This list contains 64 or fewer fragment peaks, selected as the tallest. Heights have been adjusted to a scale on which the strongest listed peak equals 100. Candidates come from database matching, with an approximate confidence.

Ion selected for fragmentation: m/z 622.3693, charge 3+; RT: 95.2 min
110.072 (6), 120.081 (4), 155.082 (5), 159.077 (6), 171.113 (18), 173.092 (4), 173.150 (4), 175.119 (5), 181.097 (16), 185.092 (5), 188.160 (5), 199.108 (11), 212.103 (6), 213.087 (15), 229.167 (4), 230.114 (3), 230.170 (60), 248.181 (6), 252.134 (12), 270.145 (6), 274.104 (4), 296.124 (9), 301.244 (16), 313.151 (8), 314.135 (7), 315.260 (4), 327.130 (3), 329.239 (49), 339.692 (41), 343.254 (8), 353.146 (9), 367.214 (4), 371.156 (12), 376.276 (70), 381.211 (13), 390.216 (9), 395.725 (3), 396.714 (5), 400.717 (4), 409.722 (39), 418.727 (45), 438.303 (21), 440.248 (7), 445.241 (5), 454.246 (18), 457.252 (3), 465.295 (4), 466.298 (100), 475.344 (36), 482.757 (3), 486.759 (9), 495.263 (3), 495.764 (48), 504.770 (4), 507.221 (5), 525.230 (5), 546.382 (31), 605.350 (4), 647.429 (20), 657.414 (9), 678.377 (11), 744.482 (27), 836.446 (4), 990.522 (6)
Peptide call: [TMT6plex]-VHPDTGATLPTAVK[TMT6plex] (very high, 99%)
Molecular formula: C78[13C]8H143N19[15N]2O24
Explained intensity: 86%
Bond coverage: 12 of 13
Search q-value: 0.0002
Measured neutral mass: 1864.086 Da
Order not shown by the fragments: P3-D4
Annotation: 110.072 (immonium H), 155.082 (internal-AT-H2O), 159.077 (internal-TG), 171.113 (internal-AV), 173.092 (internal-AT), 181.097 (internal-PT-H2O), 185.092 (internal-PD-CO), 199.108 (internal-PT), 212.103 (internal-TGA-H2O), 213.087 (internal-PD), 230.114 (internal-TGA), 230.170 (intact tag), 252.134 (internal-PTA-H2O), 270.145 (internal-PTA), 274.104 (internal-DTG), 296.124 (internal-PDT-H2O), 301.244 (a1), 314.135 (internal-PDT), 329.239 (b1), 339.692 (b4++), 371.156 (internal-PDTG), 376.276 (y1), 381.211 (b5-H2O++), 390.216 (b5++), 409.722 (b6-H2O++), 418.727 (b6++), 438.303 (a2), 445.241 (b7-H2O++), 454.246 (b7++), 466.298 (b2), 475.344 (y2), 495.764 (b8-H2O++), 504.770 (b8++), 546.382 (y3), 647.429 (y4), 678.377 (b4), 744.482 (y5), 836.446 (b6), 990.522 (b8-H2O)

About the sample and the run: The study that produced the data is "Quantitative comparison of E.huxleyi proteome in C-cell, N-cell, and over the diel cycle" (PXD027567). The specimen is from Emiliania huxleyi. Proteins were proteolysed with trypsin. For these measurements the instrument was Q Exactive HF and fragmentation was done by HCD.